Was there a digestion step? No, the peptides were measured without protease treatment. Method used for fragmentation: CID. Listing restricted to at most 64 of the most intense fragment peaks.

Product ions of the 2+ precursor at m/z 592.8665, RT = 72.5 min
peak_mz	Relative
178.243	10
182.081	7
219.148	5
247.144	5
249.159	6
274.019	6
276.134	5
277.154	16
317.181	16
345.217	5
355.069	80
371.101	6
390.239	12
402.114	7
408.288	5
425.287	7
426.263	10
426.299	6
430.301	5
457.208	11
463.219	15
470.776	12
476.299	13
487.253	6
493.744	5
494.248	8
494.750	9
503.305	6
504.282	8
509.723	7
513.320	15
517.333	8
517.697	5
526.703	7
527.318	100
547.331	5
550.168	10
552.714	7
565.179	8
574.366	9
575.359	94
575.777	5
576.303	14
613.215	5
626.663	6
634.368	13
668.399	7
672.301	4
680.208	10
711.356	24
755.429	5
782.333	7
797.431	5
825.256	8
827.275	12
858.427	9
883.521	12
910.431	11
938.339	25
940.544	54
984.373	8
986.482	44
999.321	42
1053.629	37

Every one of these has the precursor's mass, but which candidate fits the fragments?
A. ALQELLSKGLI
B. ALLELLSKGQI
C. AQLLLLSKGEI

A
Ion types: b and y; matched: 9 for A, 3 for B and 3 for C.

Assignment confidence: 99%
Matched peaks:
m/z 430.301: y4
m/z 517.333: y5 +S
m/z 668.399: b6
m/z 755.429: b7 +S
m/z 883.521: b8 +K
m/z 940.544: b9 +G
m/z 470.776: b9²⁺
m/z 1053.629: b10 +L
m/z 527.318: b10²⁺